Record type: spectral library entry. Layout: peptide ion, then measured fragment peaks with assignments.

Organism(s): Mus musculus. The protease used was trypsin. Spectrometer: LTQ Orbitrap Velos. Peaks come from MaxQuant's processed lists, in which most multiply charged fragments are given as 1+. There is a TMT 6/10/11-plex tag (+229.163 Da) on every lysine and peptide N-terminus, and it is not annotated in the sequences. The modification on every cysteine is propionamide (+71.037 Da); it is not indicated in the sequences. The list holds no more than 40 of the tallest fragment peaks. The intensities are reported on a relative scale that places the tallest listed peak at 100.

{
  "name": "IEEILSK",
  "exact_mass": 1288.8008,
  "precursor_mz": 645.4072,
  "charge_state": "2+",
  "msms": [[1289.810, 92, "precursor"], [1271.790, 3], [1132.687, 100], [1117.668, 3], [1114.685, 8], [1061.682, 3], [1060.646, 7], [947.565, 25, "y(6)"], [932.570, 4], [926.509, 10], [914.558, 5], [827.512, 19, "b(5)"], [818.518, 8, "y(5)"], [714.425, 29, "b(4)"], [689.480, 16, "y(4)"], [686.432, 9, "a(4)"], [684.391, 4], [662.376, 3], [601.340, 46, "b(3)"], [576.393, 24, "y(3)"], [573.346, 8, "a(3)"], [472.299, 22, "b(2)"], [463.309, 28, "y(2)"], [444.303, 5, "a(2)"], [382.719, 2], [376.277, 22, "y(1)"], [372.176, 4, "internal-EEI"], [343.255, 18, "b(1)"], [327.130, 4], [315.260, 23, "a(1)"], [259.092, 3, "internal-EE"], [248.180, 3], [230.171, 92, "whole tag"], [229.168, 4], [188.161, 7], [186.154, 5], [175.156, 4], [173.150, 4], [120.081, 6], [110.072, 5]]
}
Confidence in the match: probable, 95%

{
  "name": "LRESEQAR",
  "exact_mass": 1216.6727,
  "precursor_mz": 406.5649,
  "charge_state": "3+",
  "msms": [[1199.669, 14], [1060.561, 100], [1043.568, 11, "b(7)"], [1015.580, 9, "a(7)"], [844.474, 8, "b(5)"], [747.404, 99], [719.333, 7, "y(6)"], [685.375, 15], [673.377, 9], [673.339, 37], [614.335, 13], [590.288, 15, "y(5)"], [545.353, 41], [544.781, 9], [503.262, 10, "y(4)"], [487.272, 24, "b(6)^2+ isotope"], [486.770, 22, "b(6)^2+"], [482.330, 11, "b(2)-17"], [473.329, 72], [472.773, 9], [416.234, 8], [408.742, 7], [391.957, 8], [391.907, 11], [386.571, 10], [376.276, 16], [359.214, 11], [358.711, 7], [304.213, 19], [251.166, 9], [250.182, 9, "b(2)^2+"], [248.182, 12], [246.155, 11, "y(2)"], [230.171, 13, "whole tag"], [175.119, 53, "y(1)"], [158.092, 11, "y(1)-17"], [116.071, 10], [112.087, 13, "imm. R-17"], [110.072, 23], [102.055, 19, "imm. E"]]
}
Confidence in the match: secure, 99%

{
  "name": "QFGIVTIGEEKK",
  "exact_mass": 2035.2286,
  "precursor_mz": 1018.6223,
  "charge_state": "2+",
  "msms": [[2036.259, 100, "precursor"], [1878.119, 52], [1679.016, 13, "y(11)"], [1531.943, 9, "y(10)"], [1490.794, 5], [1474.968, 4], [1469.186, 3], [1361.851, 18, "y(8)"], [1263.746, 5], [1262.783, 10, "y(7)"], [1161.740, 4, "y(6)"], [1048.662, 15, "y(5)"], [928.984, 4], [875.540, 4, "b(6)"], [839.998, 4, "y(11)^2+"], [833.551, 5], [774.481, 9, "b(5)"], [752.561, 4], [719.061, 4], [701.990, 3], [684.717, 4], [675.412, 19, "b(4)"], [672.808, 4], [647.417, 5, "a(4)"], [562.325, 13, "b(3)"], [555.342, 3], [505.313, 5], [496.609, 3], [477.311, 5, "a(2)"], [358.231, 17, "b(1)"], [265.611, 3], [251.895, 3], [230.173, 22, "whole tag"], [220.774, 3], [194.715, 4], [159.909, 4], [155.535, 3], [121.596, 3], [116.055, 3], [107.788, 3]]
}
Confidence in the match: secure, 99%